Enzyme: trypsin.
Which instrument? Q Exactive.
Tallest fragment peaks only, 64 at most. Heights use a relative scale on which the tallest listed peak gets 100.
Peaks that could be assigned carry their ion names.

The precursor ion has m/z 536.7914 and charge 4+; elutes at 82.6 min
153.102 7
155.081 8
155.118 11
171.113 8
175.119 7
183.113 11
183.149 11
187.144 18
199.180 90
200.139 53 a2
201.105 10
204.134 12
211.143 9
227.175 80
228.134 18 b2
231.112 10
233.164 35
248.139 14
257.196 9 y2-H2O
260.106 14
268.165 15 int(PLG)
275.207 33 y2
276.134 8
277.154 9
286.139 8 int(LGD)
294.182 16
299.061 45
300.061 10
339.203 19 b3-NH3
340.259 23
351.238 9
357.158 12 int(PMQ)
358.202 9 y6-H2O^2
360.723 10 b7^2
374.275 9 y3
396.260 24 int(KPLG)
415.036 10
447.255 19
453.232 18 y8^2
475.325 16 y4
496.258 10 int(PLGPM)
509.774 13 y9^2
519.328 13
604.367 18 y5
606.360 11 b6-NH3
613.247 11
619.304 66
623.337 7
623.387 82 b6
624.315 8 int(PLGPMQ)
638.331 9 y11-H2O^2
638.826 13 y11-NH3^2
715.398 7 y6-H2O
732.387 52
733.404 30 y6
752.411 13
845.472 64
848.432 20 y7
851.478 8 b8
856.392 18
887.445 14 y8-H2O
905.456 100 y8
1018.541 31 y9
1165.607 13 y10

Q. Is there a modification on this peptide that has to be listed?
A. No modifications to list.

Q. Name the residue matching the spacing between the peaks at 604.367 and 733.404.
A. The match is glutamate (E): gap 129.037, residue mass 129.043.

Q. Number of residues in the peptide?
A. A total of 19 residues.

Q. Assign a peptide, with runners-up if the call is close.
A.
- NLKPLGPMQFLGDEETVKK - 99%

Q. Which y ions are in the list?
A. y2, y3, y4, y5, y6, y7, y8, y9 and y10.

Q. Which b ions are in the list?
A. b2, b6, b7 and b8.

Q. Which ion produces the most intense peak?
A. m/z 905.456 represents y8, namely the last 8 residues (GDEETVKK), charge 1+.

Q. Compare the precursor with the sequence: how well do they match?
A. We calculate m/z 536.7910, so the error is +0.8 ppm.